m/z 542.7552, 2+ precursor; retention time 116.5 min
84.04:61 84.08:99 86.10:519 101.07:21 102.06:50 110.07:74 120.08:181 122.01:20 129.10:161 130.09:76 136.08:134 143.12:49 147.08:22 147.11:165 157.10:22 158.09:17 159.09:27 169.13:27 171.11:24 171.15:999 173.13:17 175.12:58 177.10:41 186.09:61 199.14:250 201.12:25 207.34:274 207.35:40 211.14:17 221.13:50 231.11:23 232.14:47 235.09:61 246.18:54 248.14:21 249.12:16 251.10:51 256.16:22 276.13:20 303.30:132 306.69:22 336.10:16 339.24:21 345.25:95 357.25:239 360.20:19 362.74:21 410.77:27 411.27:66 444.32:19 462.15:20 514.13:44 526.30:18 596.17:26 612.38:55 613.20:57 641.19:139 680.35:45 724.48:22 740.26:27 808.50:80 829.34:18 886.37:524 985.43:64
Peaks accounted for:
m/z 147.11: y1
m/z 246.18: y2
m/z 345.25: y3
m/z 444.32: y4
m/z 680.35: y6
m/z 829.34: y7
m/z 886.37: y8
m/z 985.43: y9
m/z 199.14: b2
m/z 256.16: b3
m/z 641.19: b6
m/z 740.26: b7
m/z 129.10: y1-H2O
m/z 130.09: y1-NH3
m/z 171.15: a2
m/z 613.20: a6
m/z 157.10: int VG
m/z 336.10: int SC(mmts)V
m/z 84.08: immonium K-NH3
Best match: VVGC(mmts)SC(mmts)VVVK 99%
Mods: methylthio (MMTS) blocking on C4 and methylthio (MMTS) blocking on C6
Formula: C44H81N11O12S4
Theoretical neutral mass: 1083.4949 Da
Mass error: +0.9 ppm
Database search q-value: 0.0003
From protein: Small ribosomal subunit protein eS12 (Rps12, P63323)
Location: 103-112
Species: Mus musculus
Observed mass: 1083.496 Da

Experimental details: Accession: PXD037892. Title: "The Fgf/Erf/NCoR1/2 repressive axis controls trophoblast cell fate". Derived from Mus musculus. Sample details: strain: TSGFP trophoblast stem cell line; material: trophoblast stem cells; genotype: Tbl1x-3xFlag overexpression; treatment: PD0325901; dose: 3 µM; extract: anti-FLAG co-immunoprecipitation of nuclear extract, on-bead digest; method: Q Exactive HF. Proteins were proteolysed with trypsin. Method used for fragmentation: HCD.